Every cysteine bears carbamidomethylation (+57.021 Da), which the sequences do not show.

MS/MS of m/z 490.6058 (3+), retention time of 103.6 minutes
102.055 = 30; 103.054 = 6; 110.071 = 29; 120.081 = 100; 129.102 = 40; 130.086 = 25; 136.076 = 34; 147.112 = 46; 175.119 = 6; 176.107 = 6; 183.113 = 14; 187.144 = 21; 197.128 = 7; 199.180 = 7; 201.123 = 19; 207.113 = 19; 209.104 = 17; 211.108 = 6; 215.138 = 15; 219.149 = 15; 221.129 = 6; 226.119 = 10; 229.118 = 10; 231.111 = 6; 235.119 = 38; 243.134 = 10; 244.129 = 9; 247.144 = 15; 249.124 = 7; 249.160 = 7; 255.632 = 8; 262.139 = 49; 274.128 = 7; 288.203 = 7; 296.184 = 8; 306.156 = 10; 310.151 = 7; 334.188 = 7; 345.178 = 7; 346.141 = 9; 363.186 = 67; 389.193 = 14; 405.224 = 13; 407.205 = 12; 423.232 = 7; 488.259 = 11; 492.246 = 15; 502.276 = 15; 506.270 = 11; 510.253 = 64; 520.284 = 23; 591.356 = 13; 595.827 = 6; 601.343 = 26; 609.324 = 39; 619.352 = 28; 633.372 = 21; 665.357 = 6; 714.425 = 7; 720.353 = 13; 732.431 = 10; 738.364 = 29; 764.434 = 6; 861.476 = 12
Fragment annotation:
102.055,imm E
110.071,imm H
120.081,imm F
129.102,y1-H2O
130.086,y1-NH3
147.112,y1
187.144,int(TL-CO)
197.128,b2
201.123,int(EV-CO)
209.104,int(HA)
211.108,int(EV-H2O)
215.138,int(TL)
219.149,int(VF-CO)
221.129,int(FT-CO)
229.118,int(EV)
231.111,int(FT-H2O)
235.119,int(PH)
243.134,int(LE)
244.129,y2-H2O
247.144,int(VF)
249.124,int(FT)
255.632,y4 2+
262.139,y2
306.156,int(PHA)
310.151,int(HAT)
334.188,b3
345.178,y3-H2O
363.186,y3
405.224,b4
407.205,int(PHAT)
423.232,int(HATL)
488.259,b5-H2O
492.246,y4-H2O
506.270,b5
510.253,y4
520.284,int(PHATL)
591.356,a6
595.827,b11-H2O 2+
601.343,b6-H2O
609.324,y5
619.352,b6
633.372,int(PHATLL)
714.425,b7-H2O
720.353,y6-H2O
732.431,b7
738.364,y6
861.476,b8
Best candidate: VPHATLLEVFTDK (near certain)
Calculated mass: 1468.7926 Da
Precursor mass error: +2.0 ppm
Order not fixed by the main ion series: V1-P2

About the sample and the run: Digestion enzyme: trypsin. Measured on Q Exactive (HCD).